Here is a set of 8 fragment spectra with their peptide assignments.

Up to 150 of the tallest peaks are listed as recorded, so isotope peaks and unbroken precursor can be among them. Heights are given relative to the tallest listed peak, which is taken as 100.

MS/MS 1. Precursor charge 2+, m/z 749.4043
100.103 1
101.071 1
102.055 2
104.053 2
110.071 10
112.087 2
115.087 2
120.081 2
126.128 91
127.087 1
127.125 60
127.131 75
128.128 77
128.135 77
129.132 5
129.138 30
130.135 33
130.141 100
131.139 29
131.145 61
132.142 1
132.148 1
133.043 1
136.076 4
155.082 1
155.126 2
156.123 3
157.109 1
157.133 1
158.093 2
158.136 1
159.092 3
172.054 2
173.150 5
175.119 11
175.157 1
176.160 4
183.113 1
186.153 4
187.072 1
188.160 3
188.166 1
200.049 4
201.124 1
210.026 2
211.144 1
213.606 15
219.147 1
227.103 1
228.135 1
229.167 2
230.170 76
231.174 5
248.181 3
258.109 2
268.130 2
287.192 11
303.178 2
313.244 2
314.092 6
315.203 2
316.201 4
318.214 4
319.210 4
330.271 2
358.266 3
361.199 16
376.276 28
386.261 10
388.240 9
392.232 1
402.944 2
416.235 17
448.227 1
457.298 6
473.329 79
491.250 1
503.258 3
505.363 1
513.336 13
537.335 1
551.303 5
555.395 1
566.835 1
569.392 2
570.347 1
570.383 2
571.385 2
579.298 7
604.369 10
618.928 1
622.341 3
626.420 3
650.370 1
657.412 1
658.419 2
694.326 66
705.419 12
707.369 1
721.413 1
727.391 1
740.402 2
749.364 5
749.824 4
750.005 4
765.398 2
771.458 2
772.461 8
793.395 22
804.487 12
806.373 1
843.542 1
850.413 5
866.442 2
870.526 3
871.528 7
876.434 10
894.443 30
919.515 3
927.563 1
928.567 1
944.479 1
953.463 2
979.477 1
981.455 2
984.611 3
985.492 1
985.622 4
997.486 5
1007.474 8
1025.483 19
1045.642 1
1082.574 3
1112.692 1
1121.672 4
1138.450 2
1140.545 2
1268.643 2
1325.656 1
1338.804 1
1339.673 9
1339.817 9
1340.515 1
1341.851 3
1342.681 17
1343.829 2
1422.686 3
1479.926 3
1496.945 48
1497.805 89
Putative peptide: [TMT6plex]-GEYDVTMPK[TMT6plex] - 99%
Elemental formula: C61[13C]8H110N12[15N]2O20S | Bonds covered: 8 of 8 | Neutral mass: 1496.794 Da
Ions assigned: reporter = 130.141 | reporter = 126.128 | p = 1497.805 | y2 = 473.329 | reporter = 128.135 | reporter = 128.128 | tag ion = 230.170 | reporter = 127.131 | b4 = 694.326 | reporter = 131.145 | reporter = 127.125 | reporter = 130.135 | reporter = 129.138 | b6 = 894.443 | reporter = 131.139 | y1 = 376.276 | b5 = 793.395 | b7 = 1025.483 | b2 = 416.235 | y4 = 705.419 | y5 = 804.487 | b1 = 287.192 | b6-H2O = 876.434 | y3 = 604.369 | a2 = 388.240 | b7-H2O = 1007.474 | b3 = 579.298 | a7 = 997.486 | a3 = 551.303 | tag ion 13C = 231.174 | reporter = 129.132 | immonium Y = 136.076 | y6 = 919.515 | y7 = 1082.574 | y1-H2O = 358.266 | immonium M = 104.053 | a5 = 765.398 | p-H2O^2 = 740.402 | immonium E = 102.055 | a6 = 866.442 | int(VT) = 201.124 | reporter 13C = 132.148 | int(VT-H2O) = 183.113 | reporter 13C = 132.142

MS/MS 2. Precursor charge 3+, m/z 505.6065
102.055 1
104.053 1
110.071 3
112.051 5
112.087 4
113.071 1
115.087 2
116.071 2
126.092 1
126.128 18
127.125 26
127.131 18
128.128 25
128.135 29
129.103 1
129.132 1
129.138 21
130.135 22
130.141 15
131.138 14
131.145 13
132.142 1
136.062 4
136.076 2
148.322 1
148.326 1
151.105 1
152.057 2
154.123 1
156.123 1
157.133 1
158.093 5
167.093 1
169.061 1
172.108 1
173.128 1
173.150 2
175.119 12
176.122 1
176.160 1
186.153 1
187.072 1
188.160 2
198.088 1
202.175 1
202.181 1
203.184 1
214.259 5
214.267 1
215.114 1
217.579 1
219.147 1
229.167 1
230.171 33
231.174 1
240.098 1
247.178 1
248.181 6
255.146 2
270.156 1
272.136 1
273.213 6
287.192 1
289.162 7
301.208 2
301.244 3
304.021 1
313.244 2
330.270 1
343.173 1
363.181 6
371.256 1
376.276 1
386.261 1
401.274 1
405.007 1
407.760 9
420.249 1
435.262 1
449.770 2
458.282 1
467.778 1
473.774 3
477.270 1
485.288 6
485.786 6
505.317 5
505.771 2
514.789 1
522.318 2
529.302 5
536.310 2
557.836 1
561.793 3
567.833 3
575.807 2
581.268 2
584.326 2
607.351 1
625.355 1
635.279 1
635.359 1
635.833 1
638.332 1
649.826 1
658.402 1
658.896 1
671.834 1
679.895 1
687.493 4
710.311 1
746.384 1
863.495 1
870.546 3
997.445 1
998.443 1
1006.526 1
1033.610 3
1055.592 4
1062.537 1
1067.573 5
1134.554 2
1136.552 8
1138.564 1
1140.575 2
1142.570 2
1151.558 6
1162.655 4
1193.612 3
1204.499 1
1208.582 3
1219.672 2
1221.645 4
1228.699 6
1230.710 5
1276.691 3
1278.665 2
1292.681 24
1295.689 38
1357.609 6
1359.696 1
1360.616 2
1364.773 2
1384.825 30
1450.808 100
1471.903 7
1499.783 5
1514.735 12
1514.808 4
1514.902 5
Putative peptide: [TMT6plex]-AM[Oxidation]K[TMT6plex]EYEGGR - 90%
Elemental formula: C59[13C]8H109N15[15N]2O20S | Bonds covered: 6 of 8 | Neutral mass: 1513.798 Da
Ions assigned: tag ion = 230.171 | reporter = 128.135 | reporter = 127.125 | reporter = 128.128 | reporter = 130.135 | reporter = 129.138 | reporter = 126.128 | reporter = 127.131 | reporter = 130.141 | reporter = 131.138 | reporter = 131.145 | y1 = 175.119 | y3 = 289.162 | a1 = 273.213 | y1-NH3 = 158.093 | y7 = 1067.573 | b6-CH4SO = 1162.655 | immonium R-NH3 = 112.087 | p = 1514.808 | b4-CH4SO = 870.546 | b8-CH4SO = 1276.691 | b5-CH4SO = 1033.610 | y5 = 581.268 | immonium Y = 136.076 | b7-CH4SO = 1219.672 | b1 = 301.208 | reporter = 129.132 | y3-NH3 = 272.136 | tag ion 13C = 231.174 | b4^2 = 467.778 | y2-NH3 = 215.114 | a2 = 420.249 | immonium E = 102.055 | y1 13C = 176.122 | y6 = 710.311 | reporter 13C = 132.142 | immonium M = 104.053

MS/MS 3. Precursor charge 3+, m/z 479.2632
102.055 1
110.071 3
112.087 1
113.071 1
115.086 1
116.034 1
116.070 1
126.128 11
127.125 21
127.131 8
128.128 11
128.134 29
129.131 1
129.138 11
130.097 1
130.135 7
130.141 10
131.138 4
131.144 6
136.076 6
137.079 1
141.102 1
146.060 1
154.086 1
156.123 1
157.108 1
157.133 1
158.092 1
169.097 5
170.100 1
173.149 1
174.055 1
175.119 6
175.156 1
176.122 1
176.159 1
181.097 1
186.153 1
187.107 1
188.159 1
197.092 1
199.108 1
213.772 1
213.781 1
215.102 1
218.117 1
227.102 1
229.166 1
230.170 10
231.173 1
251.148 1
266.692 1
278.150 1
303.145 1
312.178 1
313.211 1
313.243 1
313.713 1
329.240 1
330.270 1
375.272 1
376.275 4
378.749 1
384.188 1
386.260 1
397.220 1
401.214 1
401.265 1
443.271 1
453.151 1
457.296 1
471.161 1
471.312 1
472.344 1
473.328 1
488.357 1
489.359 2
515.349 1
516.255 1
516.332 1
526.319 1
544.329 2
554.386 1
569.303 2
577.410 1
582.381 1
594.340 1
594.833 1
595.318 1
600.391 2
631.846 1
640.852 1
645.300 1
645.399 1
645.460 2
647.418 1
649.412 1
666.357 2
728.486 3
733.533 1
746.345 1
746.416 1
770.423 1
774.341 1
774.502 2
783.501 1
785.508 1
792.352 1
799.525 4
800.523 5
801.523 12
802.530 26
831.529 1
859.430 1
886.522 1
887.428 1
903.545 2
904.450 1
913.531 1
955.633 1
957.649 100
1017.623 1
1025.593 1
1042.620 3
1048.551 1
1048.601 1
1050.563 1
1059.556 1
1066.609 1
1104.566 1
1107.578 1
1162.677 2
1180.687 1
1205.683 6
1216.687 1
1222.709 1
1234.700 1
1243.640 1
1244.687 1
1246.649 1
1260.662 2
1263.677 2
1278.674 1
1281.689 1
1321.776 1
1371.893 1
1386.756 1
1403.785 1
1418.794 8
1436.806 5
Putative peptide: [TMT6plex]-VQSPEPPAPER - 90%
Elemental formula: C60[13C]4H103N16[15N]O20 | Bonds covered: 7 of 10 | Neutral mass: 1434.768 Da
Ions assigned: reporter = 128.134 | reporter = 127.125 | reporter = 129.138 | reporter = 128.128 | reporter = 126.128 | tag ion = 230.170 | reporter = 130.141 | reporter = 127.131 | reporter = 130.135 | y1 = 175.119 | reporter = 131.144 | reporter = 131.138 | y5 = 569.303 | b3 = 544.329 | y6 = 666.357 | immonium R-NH3 = 112.087 | y1-NH3 = 158.092 | b2 = 457.296 | reporter = 129.131 | tag ion 13C = 231.173 | b1 = 329.240 | b3-H2O = 526.319 | b10-H2O = 1243.640 | immonium E = 102.055 | b5 = 770.423 | y3 = 401.214 | y3-NH3 = 384.188 | a3 = 516.332 | y1 13C = 176.122 | y1-H2O = 157.108

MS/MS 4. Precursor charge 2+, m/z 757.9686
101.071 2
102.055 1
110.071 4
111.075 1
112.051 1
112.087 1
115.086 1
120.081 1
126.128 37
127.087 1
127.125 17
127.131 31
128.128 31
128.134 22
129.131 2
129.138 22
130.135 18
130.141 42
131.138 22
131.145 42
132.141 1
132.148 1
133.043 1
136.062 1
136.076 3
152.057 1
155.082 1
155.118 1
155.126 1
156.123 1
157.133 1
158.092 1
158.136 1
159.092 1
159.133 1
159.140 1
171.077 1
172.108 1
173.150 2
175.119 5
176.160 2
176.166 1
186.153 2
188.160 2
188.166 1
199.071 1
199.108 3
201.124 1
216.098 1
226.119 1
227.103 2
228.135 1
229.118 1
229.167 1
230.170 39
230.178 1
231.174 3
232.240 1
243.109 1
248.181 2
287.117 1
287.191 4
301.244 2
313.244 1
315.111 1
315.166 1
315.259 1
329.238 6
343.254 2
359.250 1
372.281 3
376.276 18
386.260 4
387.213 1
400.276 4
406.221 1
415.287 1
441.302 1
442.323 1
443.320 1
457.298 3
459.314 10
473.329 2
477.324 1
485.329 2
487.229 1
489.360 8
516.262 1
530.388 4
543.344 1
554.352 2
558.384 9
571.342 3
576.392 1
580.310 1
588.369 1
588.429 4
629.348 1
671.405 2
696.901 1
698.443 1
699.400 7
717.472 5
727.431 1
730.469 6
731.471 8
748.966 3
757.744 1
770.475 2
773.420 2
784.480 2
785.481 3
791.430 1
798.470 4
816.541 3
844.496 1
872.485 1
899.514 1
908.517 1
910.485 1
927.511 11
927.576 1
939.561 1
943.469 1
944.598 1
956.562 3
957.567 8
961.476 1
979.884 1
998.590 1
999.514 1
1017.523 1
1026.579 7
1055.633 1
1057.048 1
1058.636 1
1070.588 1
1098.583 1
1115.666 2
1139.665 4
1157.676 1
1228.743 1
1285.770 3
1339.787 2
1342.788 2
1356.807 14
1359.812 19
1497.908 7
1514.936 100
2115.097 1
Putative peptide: [TMT6plex]-GLGNQVEVLK[TMT6plex] - 99%
Elemental formula: C62[13C]8H121N15[15N]2O19 | Bonds covered: 9 of 9 | Neutral mass: 1513.923 Da
Ions assigned: p = 1514.936 | reporter = 130.141 | reporter = 131.145 | tag ion = 230.170 | reporter = 126.128 | reporter = 127.131 | reporter = 128.128 | reporter = 131.138 | reporter = 129.138 | reporter = 128.134 | y1 = 376.276 | reporter = 130.135 | reporter = 127.125 | b7 = 927.511 | y2 = 489.360 | b5 = 699.400 | b8 = 1026.579 | y4 = 717.472 | y3 = 588.429 | b9 = 1139.665 | b2 = 400.276 | b6 = 798.470 | b1 = 287.191 | b4 = 571.342 | tag ion 13C = 231.174 | a2 = 372.281 | b3 = 457.298 | y5 = 816.541 | p-H2O^2 = 748.966 | a5 = 671.405 | reporter = 129.131 | a6 = 770.475 | y8 = 1115.666 | immonium Q = 101.071 | a8 = 998.590 | a7 = 899.514 | reporter 13C = 132.148 | y9 = 1228.743 | immonium E = 102.055 | a4 = 543.344 | y6 = 944.598 | y1-NH3 = 359.250 | reporter 13C = 132.141 | b7-NH3 = 910.485 | y7 = 1058.636 | y6-NH3 = 927.576

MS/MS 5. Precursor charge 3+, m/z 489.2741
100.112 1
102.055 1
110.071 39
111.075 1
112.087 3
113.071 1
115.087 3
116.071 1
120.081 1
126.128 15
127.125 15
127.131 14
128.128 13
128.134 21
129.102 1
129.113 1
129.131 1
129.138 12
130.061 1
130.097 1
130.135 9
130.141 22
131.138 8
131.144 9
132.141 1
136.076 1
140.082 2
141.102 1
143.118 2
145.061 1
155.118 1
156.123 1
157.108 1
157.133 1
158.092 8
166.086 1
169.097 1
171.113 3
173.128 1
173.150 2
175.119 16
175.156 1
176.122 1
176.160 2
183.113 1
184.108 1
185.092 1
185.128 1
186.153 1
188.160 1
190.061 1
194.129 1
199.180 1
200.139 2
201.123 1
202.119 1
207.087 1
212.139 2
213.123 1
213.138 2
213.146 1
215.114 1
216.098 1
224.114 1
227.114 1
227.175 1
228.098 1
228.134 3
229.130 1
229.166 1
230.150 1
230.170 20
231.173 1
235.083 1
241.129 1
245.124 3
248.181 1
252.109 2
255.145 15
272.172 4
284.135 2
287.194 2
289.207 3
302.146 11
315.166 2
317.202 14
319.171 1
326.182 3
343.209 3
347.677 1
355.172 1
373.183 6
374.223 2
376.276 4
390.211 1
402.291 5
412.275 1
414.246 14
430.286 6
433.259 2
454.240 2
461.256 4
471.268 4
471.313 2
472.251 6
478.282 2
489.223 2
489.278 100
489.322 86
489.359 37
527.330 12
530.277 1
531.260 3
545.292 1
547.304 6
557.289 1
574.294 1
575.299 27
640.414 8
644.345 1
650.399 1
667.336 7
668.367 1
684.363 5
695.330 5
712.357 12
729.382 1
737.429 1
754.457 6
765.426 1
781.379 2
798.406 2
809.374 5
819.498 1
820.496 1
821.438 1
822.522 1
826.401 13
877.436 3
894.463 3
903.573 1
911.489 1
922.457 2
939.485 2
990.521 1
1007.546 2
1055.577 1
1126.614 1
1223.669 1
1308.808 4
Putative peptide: [TMT6plex]-GSSNHNLLAAPR - 99%
Elemental formula: C59[13C]4H105N20[15N]O19 | Bonds covered: 11 of 11 | Neutral mass: 1464.800 Da
Ions assigned: p^3 = 489.278 | immonium H = 110.071 | b4 = 575.299 | reporter = 130.141 | reporter = 128.134 | tag ion = 230.170 | y1 = 175.119 | reporter = 126.128 | reporter = 127.125 | y2-NH3 = 255.145 | y4 = 414.246 | reporter = 127.131 | reporter = 128.128 | b6 = 826.401 | reporter = 129.138 | b5 = 712.357 | y5 = 527.330 | reporter = 131.144 | reporter = 130.135 | reporter = 131.138 | y1-NH3 = 158.092 | y6 = 640.414 | a4 = 547.304 | y7 = 754.457 | b5-NH3 = 695.330 | b6-NH3 = 809.374 | a5 = 684.363 | y2 = 272.172 | b3 = 461.256 | y3 = 343.209 | int(NL) = 228.134 | y3-NH3 = 326.182 | immonium R-NH3 = 112.087 | b7 = 939.485 | b1 = 287.194 | a6 = 798.406 | int(NH) = 252.109 | b2 = 374.223 | a3 = 433.259 | int(NL-CO) = 200.139 | b7-NH3 = 922.457 | b4-H2O = 557.289 | y7-NH3 = 737.429 | tag ion 13C = 231.173 | reporter = 129.131 | immonium H 13C = 111.075 | b5-H2O^2 = 347.677 | int(LL) = 227.175 | y1-H2O = 157.108 | int(LA) = 185.128 | int(AP-CO) = 141.102 | y1 13C = 176.122 | reporter 13C = 132.141 | a7 = 911.489 | int(NH-CO) = 224.114 | int(LL-CO) = 199.180 | int(AP) = 169.097 | int(LA-CO) = 157.133 | immonium R = 129.113

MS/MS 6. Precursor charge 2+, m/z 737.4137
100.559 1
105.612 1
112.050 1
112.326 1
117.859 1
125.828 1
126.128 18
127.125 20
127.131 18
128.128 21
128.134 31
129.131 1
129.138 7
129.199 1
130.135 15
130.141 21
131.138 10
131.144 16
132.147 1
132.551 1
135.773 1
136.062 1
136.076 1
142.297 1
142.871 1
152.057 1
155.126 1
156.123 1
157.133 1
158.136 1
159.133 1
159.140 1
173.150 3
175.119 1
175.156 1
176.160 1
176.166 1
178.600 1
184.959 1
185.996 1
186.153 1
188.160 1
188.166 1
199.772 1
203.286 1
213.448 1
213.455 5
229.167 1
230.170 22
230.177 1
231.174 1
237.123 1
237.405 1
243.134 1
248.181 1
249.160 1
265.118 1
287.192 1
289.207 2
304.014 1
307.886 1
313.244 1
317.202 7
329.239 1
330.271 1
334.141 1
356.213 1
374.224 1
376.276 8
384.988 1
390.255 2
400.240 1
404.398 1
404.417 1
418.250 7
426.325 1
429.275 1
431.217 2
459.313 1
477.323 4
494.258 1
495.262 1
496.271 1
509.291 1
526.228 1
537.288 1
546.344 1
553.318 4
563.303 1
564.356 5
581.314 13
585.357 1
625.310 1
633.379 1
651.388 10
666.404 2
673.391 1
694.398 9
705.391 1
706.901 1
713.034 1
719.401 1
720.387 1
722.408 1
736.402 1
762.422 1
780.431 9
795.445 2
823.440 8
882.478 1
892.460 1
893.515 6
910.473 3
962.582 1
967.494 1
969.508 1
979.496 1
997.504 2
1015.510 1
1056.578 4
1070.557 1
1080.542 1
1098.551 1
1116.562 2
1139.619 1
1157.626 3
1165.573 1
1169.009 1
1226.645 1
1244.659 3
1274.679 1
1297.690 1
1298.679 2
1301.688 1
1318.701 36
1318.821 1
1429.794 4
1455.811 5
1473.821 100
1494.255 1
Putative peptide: [TMT6plex]-STYIESSTK[TMT6plex] - 99%
Elemental formula: C59[13C]8H110N12[15N]2O22 | Bonds covered: 8 of 8 | Neutral mass: 1472.813 Da
Ions assigned: p = 1473.821 | reporter = 128.134 | tag ion = 230.170 | reporter = 130.141 | reporter = 128.128 | reporter = 127.125 | reporter = 126.128 | reporter = 127.131 | reporter = 131.144 | reporter = 130.135 | b3 = 581.314 | reporter = 131.138 | y4 = 651.388 | y5 = 780.431 | b4 = 694.398 | y1 = 376.276 | b5 = 823.440 | reporter = 129.138 | b1 = 317.202 | b2 = 418.250 | y6 = 893.515 | y3 = 564.356 | a3 = 553.318 | y7 = 1056.578 | y2 = 477.323 | b6 = 910.473 | y8 = 1157.626 | a2 = 390.255 | a4 = 666.404 | a1 = 289.207 | b7 = 997.504 | a5 = 795.445 | y5-H2O = 762.422 | b7-H2O = 979.496 | b8 = 1098.551 | reporter = 129.131 | b3-H2O = 563.303 | b8-H2O = 1080.542 | tag ion 13C = 231.174 | b2-H2O = 400.240 | y4-H2O = 633.379 | a7 = 969.508 | a6 = 882.478 | y3-H2O = 546.344 | a8 = 1070.557 | b6-H2O = 892.460 | reporter 13C = 132.147 | immonium Y = 136.076 | y2-H2O = 459.313 | y8-H2O = 1139.619

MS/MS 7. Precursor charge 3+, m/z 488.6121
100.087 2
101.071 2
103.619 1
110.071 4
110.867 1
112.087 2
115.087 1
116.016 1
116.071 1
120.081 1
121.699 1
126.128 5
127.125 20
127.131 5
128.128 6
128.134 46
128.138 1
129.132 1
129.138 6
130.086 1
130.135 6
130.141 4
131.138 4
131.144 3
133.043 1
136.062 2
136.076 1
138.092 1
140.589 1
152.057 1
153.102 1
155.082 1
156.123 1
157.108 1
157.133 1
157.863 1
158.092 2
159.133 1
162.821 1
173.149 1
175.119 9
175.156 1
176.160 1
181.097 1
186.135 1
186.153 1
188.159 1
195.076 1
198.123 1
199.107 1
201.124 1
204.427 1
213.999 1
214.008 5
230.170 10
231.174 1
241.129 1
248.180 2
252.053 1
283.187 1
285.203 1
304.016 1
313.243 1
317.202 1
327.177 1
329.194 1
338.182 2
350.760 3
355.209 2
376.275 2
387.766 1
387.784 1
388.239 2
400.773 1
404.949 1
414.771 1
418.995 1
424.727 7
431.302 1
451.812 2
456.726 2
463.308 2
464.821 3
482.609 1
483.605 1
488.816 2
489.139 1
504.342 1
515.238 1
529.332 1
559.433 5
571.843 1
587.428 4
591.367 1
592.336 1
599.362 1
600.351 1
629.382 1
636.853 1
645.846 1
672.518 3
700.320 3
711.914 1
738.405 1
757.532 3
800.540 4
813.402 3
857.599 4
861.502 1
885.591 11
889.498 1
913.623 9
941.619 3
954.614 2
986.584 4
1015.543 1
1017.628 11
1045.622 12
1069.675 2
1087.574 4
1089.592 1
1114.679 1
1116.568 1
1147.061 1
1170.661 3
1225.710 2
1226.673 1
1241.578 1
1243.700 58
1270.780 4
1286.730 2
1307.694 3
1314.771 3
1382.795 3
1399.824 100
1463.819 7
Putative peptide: [TMT6plex]-K[TMT6plex]IGQC[Carbamidomethyl]PM[Oxidation]R - 90%
Elemental formula: C56[13C]8H112N16[15N]2O16S2 | Bonds covered: 7 of 7 | Neutral mass: 1462.814 Da
Ions assigned: reporter = 128.134 | reporter = 127.125 | b5 = 1045.622 | a5 = 1017.628 | b4 = 885.591 | tag ion = 230.170 | y1 = 175.119 | p = 1463.819 | reporter = 129.138 | reporter = 128.128 | reporter = 130.135 | reporter = 127.131 | reporter = 126.128 | a1 = 559.433 | reporter = 131.138 | b1 = 587.428 | a4 = 857.599 | reporter = 130.141 | reporter = 131.144 | y6-CH4SO = 700.320 | b2^2 = 350.760 | a2 = 672.518 | b3 = 757.532 | y7-CH4SO = 813.402 | b7-CH4SO = 1225.710 | immonium Q = 101.071 | y3-CH4SO = 355.209 | immonium R-NH3 = 112.087 | y1-NH3 = 158.092 | immonium C(cam) = 133.043 | y4-CH4SO = 515.238 | p-H2O^3 = 482.609 | y1-H2O = 157.108 | tag ion 13C = 231.174 | b6^2 = 571.843 | reporter = 129.132 | reporter = 128.138

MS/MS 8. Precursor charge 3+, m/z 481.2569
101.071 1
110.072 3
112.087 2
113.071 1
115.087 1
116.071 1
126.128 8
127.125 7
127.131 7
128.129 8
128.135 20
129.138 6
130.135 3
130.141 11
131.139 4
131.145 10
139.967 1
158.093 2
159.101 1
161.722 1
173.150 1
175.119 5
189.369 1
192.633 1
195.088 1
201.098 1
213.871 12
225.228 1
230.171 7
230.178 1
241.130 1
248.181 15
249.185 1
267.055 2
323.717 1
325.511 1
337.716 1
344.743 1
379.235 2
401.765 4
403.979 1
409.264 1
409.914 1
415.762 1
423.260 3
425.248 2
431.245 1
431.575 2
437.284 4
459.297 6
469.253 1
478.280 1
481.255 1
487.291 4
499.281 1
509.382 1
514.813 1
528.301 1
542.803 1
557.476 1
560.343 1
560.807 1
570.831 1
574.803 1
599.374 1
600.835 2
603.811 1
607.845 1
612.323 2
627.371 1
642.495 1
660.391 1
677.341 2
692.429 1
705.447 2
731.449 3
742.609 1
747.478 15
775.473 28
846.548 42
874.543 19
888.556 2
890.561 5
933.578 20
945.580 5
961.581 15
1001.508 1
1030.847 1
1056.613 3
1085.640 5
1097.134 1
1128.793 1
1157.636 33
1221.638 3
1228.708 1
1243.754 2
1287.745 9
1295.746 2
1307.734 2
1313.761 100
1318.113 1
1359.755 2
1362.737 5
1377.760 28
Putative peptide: [TMT6plex]-EK[TMT6plex]EQM[Oxidation]M[Oxidation]R - 90%
Elemental formula: C53[13C]8H106N14[15N]2O19S2 | Bonds covered: 4 of 6 | Neutral mass: 1440.749 Da
Ions assigned: reporter = 128.135 | reporter = 130.141 | reporter = 131.145 | reporter = 126.128 | reporter = 128.129 | reporter = 127.131 | reporter = 127.125 | tag ion = 230.171 | reporter = 129.138 | y1 = 175.119 | reporter = 131.139 | b4^2 = 487.291 | reporter = 130.135 | b3^2 = 423.260 | b5-CH4SO = 1056.613 | y1-NH3 = 158.093 | immonium R-NH3 = 112.087 | p^3 = 481.255 | b4-H2O^2 = 478.280 | immonium Q = 101.071 | b5^2 = 560.807

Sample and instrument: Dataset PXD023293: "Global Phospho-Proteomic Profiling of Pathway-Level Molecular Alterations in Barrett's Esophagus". This sample is of Homo sapiens origin. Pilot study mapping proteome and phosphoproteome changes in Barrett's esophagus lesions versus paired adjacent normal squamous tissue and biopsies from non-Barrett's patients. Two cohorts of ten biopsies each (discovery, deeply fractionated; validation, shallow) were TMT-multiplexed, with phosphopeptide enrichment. The protease here was trypsin. For these measurements the instrument was Q Exactive HF-X. Processing: isotope clusters collapsed and converted to charge 1; other peaks left as measured.